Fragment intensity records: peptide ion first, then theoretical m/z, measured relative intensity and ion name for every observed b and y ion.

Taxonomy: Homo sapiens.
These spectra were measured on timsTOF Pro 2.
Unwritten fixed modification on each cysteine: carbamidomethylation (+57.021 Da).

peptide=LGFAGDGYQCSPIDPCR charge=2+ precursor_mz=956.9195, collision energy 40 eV
757.366|999 (y6)
561.267|787 (b6)
432.202|699 (y3)
1004.429|637 (y8)
844.398|575 (y7)
318.181|562 (b3)
1132.487|549 (y9)
446.240|487 (b5)
335.150|375 (y2)
1524.621|287 (y13)
547.229|250 (y4)
1352.572|250 (y11)
1481.637|250 (b14)
1467.599|137 (y12)
1156.473|125 (b11)
1366.610|125 (b13)

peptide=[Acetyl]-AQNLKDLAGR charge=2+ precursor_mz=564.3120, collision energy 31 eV
659.383|999 (y6)
416.262|790 (y4)
303.178|681 (y3)
531.289|608 (y5)
772.468|463 (y7)
242.114|363 (b2)
356.156|363 (b3)
886.510|345 (y8)
896.484|309 (b8)
469.241|236 (b4)
712.362|91 (b6)

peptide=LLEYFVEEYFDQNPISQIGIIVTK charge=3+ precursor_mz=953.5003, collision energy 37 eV
584.869|999 (y11^2)
1168.730|844 (y11)
460.313|511 (y4)
630.419|333 (y6)
743.503|309 (y7)
347.229|297 (y3)
356.218|297 (b3)
1023.503|274 (b8)
958.593|262 (y9)
871.561|250 (y8)

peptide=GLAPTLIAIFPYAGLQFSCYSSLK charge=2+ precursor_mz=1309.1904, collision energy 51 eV
997.608|999 (b10)
757.355|939 (y6)
597.324|865 (y5)
737.456|745 (b8)
1119.514|403 (y9)
553.334|358 (b6)
1620.773|328 (y14)
666.419|164 (b7)
850.540|149 (b9)

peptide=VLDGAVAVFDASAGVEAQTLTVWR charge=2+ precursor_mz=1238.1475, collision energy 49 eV
626.351|999 (b7)
361.198|628 (y2)
674.398|628 (y5)
974.542|628 (y8)
1259.674|628 (y11)
1372.711|628 (b15)
775.446|599 (y6)